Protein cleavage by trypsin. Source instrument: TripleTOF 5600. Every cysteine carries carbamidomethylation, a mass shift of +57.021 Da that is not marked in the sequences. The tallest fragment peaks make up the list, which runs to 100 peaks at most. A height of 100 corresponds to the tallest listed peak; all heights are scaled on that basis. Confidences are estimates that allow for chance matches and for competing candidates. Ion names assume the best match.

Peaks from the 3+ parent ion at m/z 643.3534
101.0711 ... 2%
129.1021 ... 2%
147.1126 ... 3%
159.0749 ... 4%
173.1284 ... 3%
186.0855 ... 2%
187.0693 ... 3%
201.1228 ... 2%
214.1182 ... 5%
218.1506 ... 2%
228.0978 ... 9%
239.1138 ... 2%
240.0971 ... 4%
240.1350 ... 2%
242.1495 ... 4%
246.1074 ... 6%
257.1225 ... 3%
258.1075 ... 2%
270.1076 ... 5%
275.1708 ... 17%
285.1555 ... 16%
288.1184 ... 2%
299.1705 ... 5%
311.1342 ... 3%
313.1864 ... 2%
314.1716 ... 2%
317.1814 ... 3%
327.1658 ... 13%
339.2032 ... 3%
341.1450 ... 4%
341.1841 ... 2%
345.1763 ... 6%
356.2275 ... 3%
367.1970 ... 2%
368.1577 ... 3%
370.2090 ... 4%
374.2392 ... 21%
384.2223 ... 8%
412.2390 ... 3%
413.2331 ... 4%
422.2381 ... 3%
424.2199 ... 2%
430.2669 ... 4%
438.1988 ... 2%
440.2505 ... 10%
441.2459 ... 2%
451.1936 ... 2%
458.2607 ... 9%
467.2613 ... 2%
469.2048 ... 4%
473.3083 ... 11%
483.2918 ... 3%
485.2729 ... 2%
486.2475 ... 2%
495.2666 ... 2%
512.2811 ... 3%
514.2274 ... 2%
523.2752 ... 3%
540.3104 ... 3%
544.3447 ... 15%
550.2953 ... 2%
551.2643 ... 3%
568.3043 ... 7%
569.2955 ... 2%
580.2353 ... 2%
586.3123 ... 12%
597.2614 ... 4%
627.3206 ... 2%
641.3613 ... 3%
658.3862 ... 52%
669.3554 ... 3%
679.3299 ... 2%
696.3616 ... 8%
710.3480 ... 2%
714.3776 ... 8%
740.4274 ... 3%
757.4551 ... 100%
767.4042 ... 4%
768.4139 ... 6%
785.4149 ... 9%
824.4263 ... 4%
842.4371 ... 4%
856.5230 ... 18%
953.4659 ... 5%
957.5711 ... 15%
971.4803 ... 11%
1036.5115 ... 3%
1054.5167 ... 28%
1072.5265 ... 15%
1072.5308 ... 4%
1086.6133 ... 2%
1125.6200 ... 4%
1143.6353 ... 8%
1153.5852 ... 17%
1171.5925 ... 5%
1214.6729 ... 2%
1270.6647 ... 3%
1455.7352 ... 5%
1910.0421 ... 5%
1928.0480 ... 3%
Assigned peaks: {"147.1126": "y1", "218.1506": "y2", "275.1708": "y3", "374.2392": "y4", "473.3083": "y5", "544.3447": "y6", "658.3862": "y7", "757.4551": "y8", "856.5230": "y9", "957.5711": "y10", "1086.6133": "y11", "1143.6353": "y12", "1214.6729": "y13", "159.0749": "b2", "246.1074": "b3", "345.1763": "b4", "458.2607": "b5", "714.3776": "b7", "785.4149": "b8", "842.4371": "b9", "971.4803": "b10", "1072.5265": "b11", "1171.5925": "b12", "1270.6647": "b13", "1455.7352": "b15", "129.1021": "y1-H2O", "201.1228": "y2-NH3", "356.2275": "y4-H2O", "641.3613": "y7-NH3", "740.4274": "y8-NH3", "1125.6200": "y12-H2O", "228.0978": "b3-H2O", "327.1658": "b4-H2O", "440.2505": "b5-H2O", "568.3043": "b6-H2O", "569.2955": "b6-NH3", "696.3616": "b7-H2O", "767.4042": "b8-H2O", "824.4263": "b9-H2O", "953.4659": "b10-H2O", "1054.5167": "b11-H2O", "1153.5852": "b12-H2O", "317.1814": "a4", "430.2669": "a5", "1928.0480": "precursor", "186.0855": "int(NA)", "187.0693": "int(GE)", "214.1182": "int(VN)", "240.0971": "int(AGE-H2O)", "242.1495": "int(LQ)", "257.1225": "int(QQ)", "258.1075": "int(AGE)", "270.1076": "int(GET-H2O)", "285.1555": "int(VNA)", "288.1184": "int(GET)", "313.1864": "int(VVN)", "370.2090": "int(LQQ)", "384.2223": "int(VVNA)", "441.2459": "int(LQQA)", "101.0711": "imm(Q)"}
Leading candidate: TGSVLQQAGETVVNAVVGAK
Match probability: 0.99
Next best: none in contention
Mods: none
Elemental formula: C82H142N24O29
Theoretical neutral mass: 1927.0375 Da
Mass error: +0.5 ppm
Observed mass: 1927.038 Da
Order not shown by the fragments: T1-G2